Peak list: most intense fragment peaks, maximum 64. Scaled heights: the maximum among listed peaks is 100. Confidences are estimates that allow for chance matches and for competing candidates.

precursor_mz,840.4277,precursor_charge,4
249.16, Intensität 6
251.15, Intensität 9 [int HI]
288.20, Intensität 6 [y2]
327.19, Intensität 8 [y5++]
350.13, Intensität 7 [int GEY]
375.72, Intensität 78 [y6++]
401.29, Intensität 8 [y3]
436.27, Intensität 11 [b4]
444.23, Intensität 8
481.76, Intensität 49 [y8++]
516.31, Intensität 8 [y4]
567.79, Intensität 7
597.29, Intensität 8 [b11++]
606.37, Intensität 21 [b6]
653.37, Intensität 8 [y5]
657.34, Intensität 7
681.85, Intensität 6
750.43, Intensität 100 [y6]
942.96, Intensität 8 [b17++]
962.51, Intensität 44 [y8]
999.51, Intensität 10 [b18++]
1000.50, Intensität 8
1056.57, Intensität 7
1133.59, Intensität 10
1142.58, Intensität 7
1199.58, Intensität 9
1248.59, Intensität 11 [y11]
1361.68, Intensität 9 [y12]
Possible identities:
1) GKHIAVHDGDYITKGEYIIDGNPDPHDILR - very likely, 90%
Modifications: none
Molecular formula: C149H228N42O47
Calculated mass: 3357.6742 Da
Bond coverage: 12 of 29
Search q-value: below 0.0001
Observed mass: 3357.682 Da
Stretches of unproven order: G1-I4, A5-V6, H7-Y11, I12-Y17, D20-N22, P23-D24, L29-R30

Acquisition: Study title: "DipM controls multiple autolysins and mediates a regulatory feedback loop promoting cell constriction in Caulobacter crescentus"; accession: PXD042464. The specimen is from Caulobacter vibrioides. Sample details: strain: NA1000 derivative; material: cells; extract: anti-FLAG co-immunoprecipitation after formaldehyde crosslinking. For digestion, trypsin was used. MS2 spectra: HCD, acquired on Q Exactive Plus.